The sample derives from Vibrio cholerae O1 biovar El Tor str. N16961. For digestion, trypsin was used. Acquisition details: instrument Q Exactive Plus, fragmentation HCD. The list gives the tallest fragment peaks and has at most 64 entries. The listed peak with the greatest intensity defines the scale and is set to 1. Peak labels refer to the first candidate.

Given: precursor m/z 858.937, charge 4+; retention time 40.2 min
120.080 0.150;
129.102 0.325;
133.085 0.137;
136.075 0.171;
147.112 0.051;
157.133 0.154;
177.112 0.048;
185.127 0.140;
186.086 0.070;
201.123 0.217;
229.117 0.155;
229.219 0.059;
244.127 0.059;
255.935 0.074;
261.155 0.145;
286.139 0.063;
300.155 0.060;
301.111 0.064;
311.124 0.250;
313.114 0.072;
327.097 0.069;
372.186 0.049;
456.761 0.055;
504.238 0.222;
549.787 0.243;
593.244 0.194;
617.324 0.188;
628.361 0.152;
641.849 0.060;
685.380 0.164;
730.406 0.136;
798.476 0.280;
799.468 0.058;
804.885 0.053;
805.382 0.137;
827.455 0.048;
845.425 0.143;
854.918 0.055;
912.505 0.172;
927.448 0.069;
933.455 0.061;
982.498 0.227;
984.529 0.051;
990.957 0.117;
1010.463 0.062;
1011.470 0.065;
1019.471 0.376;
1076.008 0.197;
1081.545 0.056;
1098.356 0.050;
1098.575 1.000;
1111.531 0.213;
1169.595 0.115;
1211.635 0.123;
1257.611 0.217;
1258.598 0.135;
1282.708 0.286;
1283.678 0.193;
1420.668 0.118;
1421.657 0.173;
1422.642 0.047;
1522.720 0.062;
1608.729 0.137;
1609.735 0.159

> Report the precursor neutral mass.
With 1.00728 as the proton mass, (m/z − 1.00728) × 4 = 3431.719 Da.

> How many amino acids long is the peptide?
The peptide is 32 residues long.

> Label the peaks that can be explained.
147.112 is y1, 261.155 is y2, 504.238 is y4, 617.324 is y5, 730.406 is y6, 845.425 is y7, 982.498 is y8, 1257.611 is y10, 1420.668 is y11, 1608.729 is y13, 804.885 is y13++, 933.455 is y16++, 990.957 is y17++, 1019.471 is y18++, 1076.008 is y19++, 1111.531 is y20++, 628.361 is b6, 685.380 is b7, 798.476 is b8, 912.505 is b9, 456.761 is b9++, 1098.575 is b11, 549.787 is b11++, 1211.635 is b12, 1282.708 is b13, 641.849 is b13++, 129.102 is y1-H2O, 244.127 is y2-NH3, 372.186 is y3-H2O, 300.155 is y5-H2O++, 1010.463 is y18-H2O++, 1081.545 is b11-NH3, 854.918 is b18-NH3++, 157.133 is internal-IA-CO, 185.127 is internal-IA, 186.086 is internal-NA, 201.123 is internal-TV, 229.117 is internal-DL, 286.139 is internal-DLG, 301.111 is internal-NAD, 120.080 is imm(F), 136.075 is imm(Y), 1609.735 is y13 M+1

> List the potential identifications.
1. KATVDLGLNADIALGDGTVSTYFQHDILNENK, probability 99%

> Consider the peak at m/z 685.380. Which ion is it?
At m/z 685.380 the ion is b7, which denotes the first 7 residues (KATVDLG), charge 1+.